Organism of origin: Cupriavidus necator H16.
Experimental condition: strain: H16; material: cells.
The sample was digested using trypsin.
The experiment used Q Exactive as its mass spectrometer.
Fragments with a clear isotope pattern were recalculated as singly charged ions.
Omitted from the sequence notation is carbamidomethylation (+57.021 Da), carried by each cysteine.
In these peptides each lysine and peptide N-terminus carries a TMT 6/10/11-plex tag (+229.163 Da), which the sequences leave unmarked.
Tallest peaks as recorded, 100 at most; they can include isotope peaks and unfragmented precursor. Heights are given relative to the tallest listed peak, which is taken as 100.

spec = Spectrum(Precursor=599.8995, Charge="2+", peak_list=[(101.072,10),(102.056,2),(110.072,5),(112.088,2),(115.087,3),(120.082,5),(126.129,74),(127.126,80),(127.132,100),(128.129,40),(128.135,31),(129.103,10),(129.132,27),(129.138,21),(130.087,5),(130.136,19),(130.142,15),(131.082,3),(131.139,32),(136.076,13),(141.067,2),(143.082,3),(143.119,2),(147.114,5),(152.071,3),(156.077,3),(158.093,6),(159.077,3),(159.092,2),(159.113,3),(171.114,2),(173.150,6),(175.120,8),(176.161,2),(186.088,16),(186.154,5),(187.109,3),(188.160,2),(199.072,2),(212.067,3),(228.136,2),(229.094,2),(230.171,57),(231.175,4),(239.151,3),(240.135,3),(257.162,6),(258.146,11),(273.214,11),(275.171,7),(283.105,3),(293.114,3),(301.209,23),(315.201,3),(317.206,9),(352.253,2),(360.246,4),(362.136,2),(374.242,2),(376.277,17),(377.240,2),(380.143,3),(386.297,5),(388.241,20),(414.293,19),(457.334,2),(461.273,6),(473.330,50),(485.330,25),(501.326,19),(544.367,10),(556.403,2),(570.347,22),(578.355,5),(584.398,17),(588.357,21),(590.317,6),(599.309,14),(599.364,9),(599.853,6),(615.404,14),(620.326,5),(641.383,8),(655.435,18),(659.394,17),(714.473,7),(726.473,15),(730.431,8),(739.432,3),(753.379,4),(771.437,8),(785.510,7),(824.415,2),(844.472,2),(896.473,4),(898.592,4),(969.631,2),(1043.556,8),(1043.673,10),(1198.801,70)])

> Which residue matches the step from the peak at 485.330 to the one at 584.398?
The gap equals 99.068 and corresponds to valine (V), which has a residue mass of 99.068.

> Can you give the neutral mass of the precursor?
Take the m/z, subtract 1.00728, multiply what remains by 2, and you get 1197.784 Da.

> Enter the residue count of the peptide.
Residues: 8.

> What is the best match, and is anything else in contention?
* ALAVAAPK (0.99)

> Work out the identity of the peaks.
* 126.129 = tag reporter
* 127.126 = tag reporter
* 127.132 = tag reporter
* 128.129 = tag reporter
* 128.135 = tag reporter
* 129.132 = tag reporter
* 129.138 = tag reporter
* 130.136 = tag reporter
* 130.142 = tag reporter
* 131.139 = tag reporter
* 230.171 = whole tag
* 231.175 = whole tag iso1
* 240.135 = internal AAP
* 273.214 = a1
* 301.209 = b1
* 376.277 = y1
* 386.297 = a2
* 414.293 = b2
* 457.334 = a3
* 473.330 = y2
* 485.330 = b3
* 544.367 = y3
* 556.403 = a4
* 584.398 = b4
* 615.404 = y4
* 655.435 = b5
* 714.473 = y5
* 726.473 = b6
* 785.510 = y6
* 898.592 = y7
* 1198.801 = p

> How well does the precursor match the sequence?
Calculation gives m/z 599.8998, hence an error of -0.5 ppm.

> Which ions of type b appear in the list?
b1, b2, b3, b4, b5 and b6.

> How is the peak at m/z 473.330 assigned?
m/z 473.330 is due to y2, that is, the last 2 residues (PK), charge 1+.

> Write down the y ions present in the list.
y1, y2, y3, y4, y5, y6 and y7.